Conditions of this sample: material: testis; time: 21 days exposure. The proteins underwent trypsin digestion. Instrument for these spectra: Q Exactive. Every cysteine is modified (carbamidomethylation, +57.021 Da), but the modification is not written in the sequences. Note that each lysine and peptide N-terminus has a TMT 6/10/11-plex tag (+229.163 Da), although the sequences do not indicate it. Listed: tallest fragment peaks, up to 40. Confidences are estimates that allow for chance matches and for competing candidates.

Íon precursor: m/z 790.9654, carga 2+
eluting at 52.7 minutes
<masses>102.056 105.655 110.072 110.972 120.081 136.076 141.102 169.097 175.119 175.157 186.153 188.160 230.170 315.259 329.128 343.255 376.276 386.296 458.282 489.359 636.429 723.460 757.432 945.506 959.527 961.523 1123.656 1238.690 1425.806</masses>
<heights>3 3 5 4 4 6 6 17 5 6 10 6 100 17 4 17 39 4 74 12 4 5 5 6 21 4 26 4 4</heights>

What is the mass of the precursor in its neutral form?
1579.916 Da, the result of (m/z minus 1.00728) times 2.

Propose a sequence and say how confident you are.
- LDPTTTSFLK (prob. 99%)

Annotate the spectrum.
* 230.170 = tag ion
* 458.282 = b2
* 376.276 = y1
* 1123.656 = y8
* 315.259 = a1
* 343.255 = b1
* 489.359 = y2
* 945.506 = b7
* 757.432 = b5
* 723.460 = y4
* 636.429 = y3
* 120.081 = F immonium
* 1238.690 = y9

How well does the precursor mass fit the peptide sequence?
By calculation the m/z is 790.9686, which means an error of -4.1 ppm.

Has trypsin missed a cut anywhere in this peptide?
No site was missed.

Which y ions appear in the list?
y1, y2, y3, y4, y8 and y9.